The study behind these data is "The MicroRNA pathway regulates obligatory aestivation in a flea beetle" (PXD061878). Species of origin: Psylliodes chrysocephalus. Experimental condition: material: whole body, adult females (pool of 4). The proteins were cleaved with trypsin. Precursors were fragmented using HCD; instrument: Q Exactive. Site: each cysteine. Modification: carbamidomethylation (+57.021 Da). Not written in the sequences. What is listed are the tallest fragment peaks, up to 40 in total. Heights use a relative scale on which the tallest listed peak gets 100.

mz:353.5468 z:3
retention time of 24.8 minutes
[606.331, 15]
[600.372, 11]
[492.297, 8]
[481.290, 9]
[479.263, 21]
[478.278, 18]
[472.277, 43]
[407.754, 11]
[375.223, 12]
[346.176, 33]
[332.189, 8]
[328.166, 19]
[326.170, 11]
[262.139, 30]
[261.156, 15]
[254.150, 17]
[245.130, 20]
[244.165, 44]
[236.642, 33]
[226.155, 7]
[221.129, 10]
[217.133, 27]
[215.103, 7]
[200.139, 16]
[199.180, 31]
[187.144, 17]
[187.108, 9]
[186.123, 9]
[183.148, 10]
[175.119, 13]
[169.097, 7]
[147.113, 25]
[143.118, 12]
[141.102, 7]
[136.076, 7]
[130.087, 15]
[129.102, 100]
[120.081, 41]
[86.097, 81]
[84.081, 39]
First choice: PFTIKPIDK, almost certain
Mods: none
Calculated monoisotopic mass: 1057.6172 Da
Precursor mass error: +1.3 ppm
Matched intensity: 65%
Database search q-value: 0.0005
Source protein: transketolase (PSYICH_LOCUS14143, A0A9P0DD90)
Residues: 533-541
Taxon: Psylliodes chrysocephalus
Termini: one end was not made by the enzyme
Fragment ions:
mz,ion
129.102,y1-H2O
86.097,immonium L/I
472.277,y4
120.081,immonium F
84.081,immonium K-NH3
236.642,y4 2+
346.176,b3
262.139,y2
217.133,a2
147.113,y1
245.130,b2
328.166,b3-H2O
130.087,y1-NH3
375.223,y3
326.170,PID internal
407.754,y7 2+
600.372,y5
481.290,y8 2+
226.155,KP internal